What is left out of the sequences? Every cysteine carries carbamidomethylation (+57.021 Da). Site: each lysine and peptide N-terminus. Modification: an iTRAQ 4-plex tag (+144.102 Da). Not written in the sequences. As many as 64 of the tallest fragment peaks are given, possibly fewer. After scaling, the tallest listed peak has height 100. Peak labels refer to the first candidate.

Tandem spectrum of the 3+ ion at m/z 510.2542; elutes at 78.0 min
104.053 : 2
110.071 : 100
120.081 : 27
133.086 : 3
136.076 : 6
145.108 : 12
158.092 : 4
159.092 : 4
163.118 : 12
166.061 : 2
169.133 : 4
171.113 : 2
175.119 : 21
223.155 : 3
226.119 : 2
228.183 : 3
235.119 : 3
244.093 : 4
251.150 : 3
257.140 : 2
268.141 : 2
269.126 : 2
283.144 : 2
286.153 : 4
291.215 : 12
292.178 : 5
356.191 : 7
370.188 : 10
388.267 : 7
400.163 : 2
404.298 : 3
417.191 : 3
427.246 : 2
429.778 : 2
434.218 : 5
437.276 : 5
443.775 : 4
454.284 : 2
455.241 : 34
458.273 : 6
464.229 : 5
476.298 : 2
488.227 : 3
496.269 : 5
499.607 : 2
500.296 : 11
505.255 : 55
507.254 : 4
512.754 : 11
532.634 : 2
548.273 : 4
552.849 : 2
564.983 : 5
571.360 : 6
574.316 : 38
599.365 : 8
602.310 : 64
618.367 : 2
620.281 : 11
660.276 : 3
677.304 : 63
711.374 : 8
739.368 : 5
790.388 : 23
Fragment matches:
y1 +R	175.119
y3 +MQ	434.218
y4 +A	505.255
y5 +D	620.281
y6 +G	677.304
y7 +L	790.388
y8²⁺ +H	464.229
b1 +F	292.178
b2 +Y	455.241
b3 +F	602.310
b4 +H	739.368
b4²⁺	370.188
b7²⁺ +LGD	512.754
b8²⁺ +A	548.273
y1-NH3	158.092
y2-NH3	286.153
y3-NH3	417.191
y4-NH3	488.227
y6-NH3	660.276
a2	427.246
a3	574.316
a4	711.374
internal-LG	171.113
internal-HL-CO	223.155
internal-GDA	244.093
internal-HL	251.150
M immonium	104.053
H immonium	110.071
F immonium	120.081
Y immonium	136.076
tag ion	145.108
Hits:
#1 FYFHLGDAMQR, probability 99%
Monoisotopic mass: 1527.7415 Da | Precursor error: -0.4 ppm | Share of listed intensity explained: 79% | Backbone bonds with an ion: 9 of 10 | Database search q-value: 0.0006 | Taxon: Homo sapiens | Observed mass: 1527.741 Da

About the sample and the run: This sample is of Homo sapiens origin. Conditions of this sample: strain: HCT116; material: cells; health: colorectal cancer; itraq mix: metastatic clone (116, 117) vs non-metastatic parent clone (114, 115). For digestion, trypsin was used. The instrument was LTQ Orbitrap Velos.